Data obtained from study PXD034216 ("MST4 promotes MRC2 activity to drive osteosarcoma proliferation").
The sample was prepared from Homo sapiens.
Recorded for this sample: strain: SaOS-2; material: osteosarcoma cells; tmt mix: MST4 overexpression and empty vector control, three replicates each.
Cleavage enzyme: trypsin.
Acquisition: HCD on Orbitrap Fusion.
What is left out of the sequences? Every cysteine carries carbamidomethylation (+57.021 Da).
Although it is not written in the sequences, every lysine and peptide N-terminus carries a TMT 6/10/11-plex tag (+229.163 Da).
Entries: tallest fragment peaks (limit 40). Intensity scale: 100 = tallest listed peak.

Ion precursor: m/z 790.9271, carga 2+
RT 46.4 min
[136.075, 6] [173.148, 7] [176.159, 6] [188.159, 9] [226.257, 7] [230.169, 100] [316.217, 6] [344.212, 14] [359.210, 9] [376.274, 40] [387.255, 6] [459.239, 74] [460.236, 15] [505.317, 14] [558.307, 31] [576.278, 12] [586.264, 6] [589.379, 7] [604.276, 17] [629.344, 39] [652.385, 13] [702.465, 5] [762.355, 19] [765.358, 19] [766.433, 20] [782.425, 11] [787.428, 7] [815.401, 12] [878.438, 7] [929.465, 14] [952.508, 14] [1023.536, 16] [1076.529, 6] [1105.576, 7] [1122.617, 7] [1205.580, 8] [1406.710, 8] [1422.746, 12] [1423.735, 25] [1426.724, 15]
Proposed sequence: NDVAWNFEK, 99%
Modifications: only the fixed ones
Elemental formula: C67[13C]8H111N15[15N]2O20
Precursor mass error: -0.2 ppm
Cleavages seen: 8 of 8
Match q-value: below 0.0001
Source protein: Glutathione peroxidase 1 (GPX1, P07203)
Neutral mass: 1579.840 Da
Residues whose order the peaks leave open: none
Ions assigned: 376.274 y1, 505.317 y2, 652.385 y3, 766.433 y4, 952.508 y5, 1023.536 y6, 1122.617 y7, 344.212 b1, 459.239 b2, 558.307 b3, 629.344 b4, 929.465 b6, 1076.529 b7, 1205.580 b8, 1105.576 y7-NH3, 316.217 a1, 230.169 whole tag